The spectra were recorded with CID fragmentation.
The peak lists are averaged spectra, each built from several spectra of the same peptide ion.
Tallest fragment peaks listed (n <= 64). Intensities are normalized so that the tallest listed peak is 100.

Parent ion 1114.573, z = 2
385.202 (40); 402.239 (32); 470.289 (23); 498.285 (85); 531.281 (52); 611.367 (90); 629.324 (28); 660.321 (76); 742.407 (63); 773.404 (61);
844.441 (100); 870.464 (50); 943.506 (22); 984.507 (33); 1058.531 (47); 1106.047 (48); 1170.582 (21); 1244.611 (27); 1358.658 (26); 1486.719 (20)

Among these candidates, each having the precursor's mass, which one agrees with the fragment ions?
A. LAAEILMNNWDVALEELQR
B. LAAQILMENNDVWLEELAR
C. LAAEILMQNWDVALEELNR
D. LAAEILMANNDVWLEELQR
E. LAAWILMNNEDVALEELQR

Answer: C

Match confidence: almost certain
Assigned peaks:
385.202  b4
402.239  y3
470.289  a5
498.285  b5
531.281  y4
611.367  b6
660.321  y5
742.407  b7
773.404  y6
844.441  y7
870.464  b8
943.506  y8
984.507  b9
1058.531  y9
1106.047  parent-NH3++
1170.582  b10
1244.611  y10
1358.658  y11
1486.719  y12